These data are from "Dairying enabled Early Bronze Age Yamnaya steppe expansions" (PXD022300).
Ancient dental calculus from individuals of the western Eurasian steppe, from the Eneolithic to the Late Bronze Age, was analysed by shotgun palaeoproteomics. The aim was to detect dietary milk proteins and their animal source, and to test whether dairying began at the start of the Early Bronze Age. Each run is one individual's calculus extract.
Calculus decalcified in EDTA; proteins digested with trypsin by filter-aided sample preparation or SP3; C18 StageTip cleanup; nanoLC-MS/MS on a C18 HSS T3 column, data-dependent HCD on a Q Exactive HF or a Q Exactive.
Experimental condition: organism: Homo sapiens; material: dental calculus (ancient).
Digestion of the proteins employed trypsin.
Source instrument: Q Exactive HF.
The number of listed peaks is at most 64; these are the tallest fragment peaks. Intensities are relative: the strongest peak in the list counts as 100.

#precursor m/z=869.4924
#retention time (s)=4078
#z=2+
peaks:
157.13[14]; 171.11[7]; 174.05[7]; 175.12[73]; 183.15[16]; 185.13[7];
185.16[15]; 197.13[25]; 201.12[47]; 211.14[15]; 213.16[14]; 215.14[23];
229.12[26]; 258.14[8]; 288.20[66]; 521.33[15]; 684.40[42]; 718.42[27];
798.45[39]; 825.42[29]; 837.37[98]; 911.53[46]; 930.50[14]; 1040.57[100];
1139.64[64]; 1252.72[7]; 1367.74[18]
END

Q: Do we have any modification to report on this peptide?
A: None to report.

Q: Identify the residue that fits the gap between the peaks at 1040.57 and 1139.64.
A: The gap amounts to 99.07; the matching residue is valine (V) at residue mass 99.07.

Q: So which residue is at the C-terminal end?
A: Residue: arginine (R).

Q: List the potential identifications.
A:
* LGSIDLVEINPALDIR - 99%

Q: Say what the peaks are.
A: 175.12 y1; 288.20 y2; 684.40 y6; 798.45 y7; 911.53 y8; 1040.57 y9; 1139.64 y10; 1252.72 y11; 1367.74 y12; 171.11 b2; 258.14 b3; 157.13 int. AL-CO; 185.13 int. AL; 185.16 int. LV-CO; 201.12 int. SI; 213.16 int. LV; 229.12 int. ID

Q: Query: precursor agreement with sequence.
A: The mass error is +1.7 ppm, as the calculated m/z is 869.4909.

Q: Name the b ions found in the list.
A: b2 and b3.

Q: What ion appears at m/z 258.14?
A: The identity of the m/z 258.14 peak is b3: the first 3 residues (LGS), charge 1+.

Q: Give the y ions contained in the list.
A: y1, y2, y6, y7, y8, y9, y10, y11 and y12.